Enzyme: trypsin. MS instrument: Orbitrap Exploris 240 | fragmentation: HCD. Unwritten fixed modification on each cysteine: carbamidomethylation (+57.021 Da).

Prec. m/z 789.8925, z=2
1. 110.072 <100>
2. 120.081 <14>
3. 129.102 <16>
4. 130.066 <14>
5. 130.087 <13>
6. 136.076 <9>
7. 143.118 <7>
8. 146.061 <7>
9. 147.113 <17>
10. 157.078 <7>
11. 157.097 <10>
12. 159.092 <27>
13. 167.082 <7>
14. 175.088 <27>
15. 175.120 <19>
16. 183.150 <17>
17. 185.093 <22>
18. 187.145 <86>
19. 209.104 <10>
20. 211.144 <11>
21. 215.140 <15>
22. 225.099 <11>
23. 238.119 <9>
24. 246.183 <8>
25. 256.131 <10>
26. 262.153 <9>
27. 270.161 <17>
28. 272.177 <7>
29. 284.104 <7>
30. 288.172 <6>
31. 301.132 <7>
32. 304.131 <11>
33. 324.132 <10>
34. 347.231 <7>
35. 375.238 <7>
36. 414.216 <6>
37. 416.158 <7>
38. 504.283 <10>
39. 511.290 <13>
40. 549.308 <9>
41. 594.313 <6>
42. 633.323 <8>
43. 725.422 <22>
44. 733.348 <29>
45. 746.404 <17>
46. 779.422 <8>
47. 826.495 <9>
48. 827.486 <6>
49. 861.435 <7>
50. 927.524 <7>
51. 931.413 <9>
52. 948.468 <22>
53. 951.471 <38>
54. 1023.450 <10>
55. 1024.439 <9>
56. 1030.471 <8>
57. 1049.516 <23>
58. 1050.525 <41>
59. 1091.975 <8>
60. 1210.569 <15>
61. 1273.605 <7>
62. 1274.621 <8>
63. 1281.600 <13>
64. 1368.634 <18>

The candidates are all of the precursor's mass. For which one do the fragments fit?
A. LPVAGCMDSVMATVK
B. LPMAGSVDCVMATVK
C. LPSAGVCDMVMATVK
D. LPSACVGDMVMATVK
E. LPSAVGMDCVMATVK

Answer: D
The b and y ion matches total 9 for A, 9 for B, 12 for C, 14 for D and 11 for E.

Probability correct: 99%
Ions assigned:
y1-H2O 129.102
y1-NH3 130.087
y1 147.113
a2 183.150
b2 211.144
PSA-H2O internal 238.119
y2 246.183
PSA internal 256.131
MAT internal 304.131
y3 347.231
PSAC internal 416.158
y5 549.308
y14^2+ 733.348
y7 779.422
b9 931.413
y9 951.471
b10 1030.471
y10 1050.525
y11 1210.569
y12 1281.600
y13 1368.634